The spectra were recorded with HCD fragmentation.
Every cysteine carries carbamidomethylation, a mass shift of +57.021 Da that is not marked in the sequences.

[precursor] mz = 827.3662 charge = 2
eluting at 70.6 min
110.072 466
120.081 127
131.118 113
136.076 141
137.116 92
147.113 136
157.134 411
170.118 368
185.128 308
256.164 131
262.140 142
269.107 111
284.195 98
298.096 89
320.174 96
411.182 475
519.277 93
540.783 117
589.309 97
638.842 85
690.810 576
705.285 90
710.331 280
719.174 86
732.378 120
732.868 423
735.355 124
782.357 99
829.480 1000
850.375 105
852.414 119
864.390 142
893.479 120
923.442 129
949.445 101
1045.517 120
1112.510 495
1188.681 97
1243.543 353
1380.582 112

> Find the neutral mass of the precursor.
1652.718 Da, where the mass equals 2 times (m/z − 1.00728).

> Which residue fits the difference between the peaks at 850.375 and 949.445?
Spacing 99.070 -> valine (V), residue mass 99.068.

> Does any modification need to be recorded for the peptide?
No, none.

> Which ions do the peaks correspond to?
{"147.11": "y_1", "262.14": "y_2", "519.28": "y_5", "735.36": "y_7", "850.38": "y_8", "949.45": "y_9", "1112.51": "y_10", "1243.54": "y_11", "690.81": "y_12²⁺", "411.18": "b_3", "705.29": "b_5", "110.07": "H immonium", "136.08": "Y immonium"}

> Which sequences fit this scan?
1. ICHMYVDSEASVDK (99%)

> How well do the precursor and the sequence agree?
The m/z should be 827.3660 in theory, so the error is +0.2 ppm.